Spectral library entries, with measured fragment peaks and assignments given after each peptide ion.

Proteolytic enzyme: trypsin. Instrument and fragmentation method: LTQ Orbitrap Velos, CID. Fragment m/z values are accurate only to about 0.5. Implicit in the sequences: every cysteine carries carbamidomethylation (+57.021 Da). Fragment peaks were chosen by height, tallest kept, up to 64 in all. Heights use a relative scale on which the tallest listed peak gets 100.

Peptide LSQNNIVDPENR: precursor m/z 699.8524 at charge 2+
515.22 | 100% = y4
630.30 | 65% = y5
729.34 | 65% = y6
884.40 | 58% = b8
691.41 | 50%
690.65 | 41% = parent-H2O++
682.32 | 40%
653.36 | 27% = b6-NH3
672.97 | 27%
670.39 | 25% = b6
600.00 | 19% = y10++
752.42 | 18% = b7-NH3
730.38 | 17% = y6 isotope
684.68 | 17%
681.19 | 16%
769.51 | 16% = b7
885.41 | 15% = b8 isotope
677.58 | 14%
631.35 | 14% = y5 isotope
516.17 | 13% = y4 isotope
842.42 | 13% = y7
646.13 | 13%
1070.49 | 11% = y9
692.63 | 11%
956.40 | 10% = y8
671.43 | 10% = b6 isotope
590.86 | 10% = y10-H2O++
652.34 | 9% = b6-H2O
636.30 | 9%
663.66 | 9%
643.44 | 9% = y11++
770.43 | 8% = b7 isotope
656.16 | 8%
540.25 | 7% = b5-NH3
654.38 | 7% = b6-NH3 isotope
867.48 | 7% = b8-NH3
683.40 | 7%
689.52 | 7%
586.17 | 7%
557.20 | 7% = b5
685.77 | 7%
646.86 | 6%
642.47 | 6%
678.41 | 6%
624.36 | 6%
673.83 | 6%
843.40 | 6% = y7 isotope
635.18 | 6%
753.42 | 6% = b7-NH3 isotope
668.15 | 5%
601.17 | 5%
676.68 | 5%
650.03 | 5%
605.90 | 5%
622.38 | 5%
741.52 | 5%
289.24 | 5% = y2
669.65 | 5%
675.04 | 5%
667.25 | 5%
625.37 | 5%
655.19 | 5%
688.63 | 5%
637.45 | 4%
Conf.: 99%